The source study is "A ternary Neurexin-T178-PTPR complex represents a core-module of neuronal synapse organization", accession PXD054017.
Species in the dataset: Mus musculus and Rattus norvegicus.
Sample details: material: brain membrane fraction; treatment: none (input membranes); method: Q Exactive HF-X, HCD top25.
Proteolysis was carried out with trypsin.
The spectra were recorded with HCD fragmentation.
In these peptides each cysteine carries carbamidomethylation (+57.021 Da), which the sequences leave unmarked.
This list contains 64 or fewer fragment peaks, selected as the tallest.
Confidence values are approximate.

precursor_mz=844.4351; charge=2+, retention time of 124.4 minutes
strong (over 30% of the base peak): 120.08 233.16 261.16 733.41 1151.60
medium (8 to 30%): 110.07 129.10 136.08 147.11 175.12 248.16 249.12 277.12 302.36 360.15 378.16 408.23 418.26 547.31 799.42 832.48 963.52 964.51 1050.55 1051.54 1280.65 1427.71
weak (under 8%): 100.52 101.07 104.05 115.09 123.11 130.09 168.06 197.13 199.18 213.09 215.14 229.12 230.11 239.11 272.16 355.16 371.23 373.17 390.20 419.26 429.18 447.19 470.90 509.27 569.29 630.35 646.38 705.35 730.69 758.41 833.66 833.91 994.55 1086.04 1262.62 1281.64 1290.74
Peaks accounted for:
* 104.05 = imm M
* 120.08 = imm F
* 129.10 = y1-H2O
* 130.09 = y1-NH3
* 147.11 = y1
* 197.13 = int LT-H2O
* 215.14 = int LT
* 229.12 = int VE
* 233.16 = a2
* 248.16 = y2
* 249.12 = int FE-CO
* 261.16 = b2
* 272.16 = int GLT
* 277.12 = int FE
* 360.15 = int FET-H2O
* 373.17 = int SVEG
* 378.16 = int FET
* 390.20 = int IFE
* 408.23 = b3
* 418.26 = y4
* 547.31 = y5
* 646.38 = y6
* 705.35 = y13-H2O(2+)
* 733.41 = y7
* 832.48 = y8
* 963.52 = y9
* 1050.55 = y10
* 1051.54 = y10+i
* 1151.60 = y11
* 1262.62 = y12-H2O
* 1280.65 = y12
* 1281.64 = y12+i
* 1427.71 = y13
Candidates:
#1 FIFETSMVSVEGLTK | high
Chemical formula: C77H122N16O24S
Intensity explained: 79%
Residues the ladder does not order: F1-I2, G12-L13